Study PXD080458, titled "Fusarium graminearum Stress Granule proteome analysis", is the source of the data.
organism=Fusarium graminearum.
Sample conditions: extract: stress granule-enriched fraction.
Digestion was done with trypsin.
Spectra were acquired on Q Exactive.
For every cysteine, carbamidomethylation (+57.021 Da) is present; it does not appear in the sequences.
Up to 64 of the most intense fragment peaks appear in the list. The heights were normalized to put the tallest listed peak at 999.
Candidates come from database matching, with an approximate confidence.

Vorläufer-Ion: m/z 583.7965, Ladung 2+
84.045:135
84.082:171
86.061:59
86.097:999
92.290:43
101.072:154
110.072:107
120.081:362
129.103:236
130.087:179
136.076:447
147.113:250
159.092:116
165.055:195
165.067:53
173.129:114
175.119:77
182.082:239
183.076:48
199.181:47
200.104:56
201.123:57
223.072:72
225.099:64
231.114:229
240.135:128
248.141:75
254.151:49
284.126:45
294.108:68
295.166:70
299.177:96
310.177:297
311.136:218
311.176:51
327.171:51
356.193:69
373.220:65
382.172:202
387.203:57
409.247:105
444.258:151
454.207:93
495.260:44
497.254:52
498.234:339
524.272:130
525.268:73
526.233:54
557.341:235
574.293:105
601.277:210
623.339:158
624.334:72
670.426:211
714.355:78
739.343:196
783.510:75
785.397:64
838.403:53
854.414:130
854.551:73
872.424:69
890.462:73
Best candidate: SHTQFLASLY
Estimated confidence: 95%
PTMs: none | Explained intensity: 36% | Bonds covered: 7 of 9 | Protein match: Elongation factor Tu (FUG_LOCUS122190, A0A2H3HLZ4) | Position in protein: 347-356 | Taxon: Gibberella zeae | Neutral mass: 1165.578 Da | Peptide ends: one end was not made by the enzyme
Labelled peaks: 182.082 -> y1 | 295.166 -> y2 | 225.099 -> b2 | 454.207 -> b4 | 601.277 -> b5 | 714.355 -> b6 | 785.397 -> b7 | 872.424 -> b8 | 854.414 -> b8-H2O | 84.045 -> imm(Q-NH3) | 86.097 -> imm(L/I) | 101.072 -> imm(Q) | 110.072 -> imm(H) | 120.081 -> imm(F) | 136.076 -> imm(Y)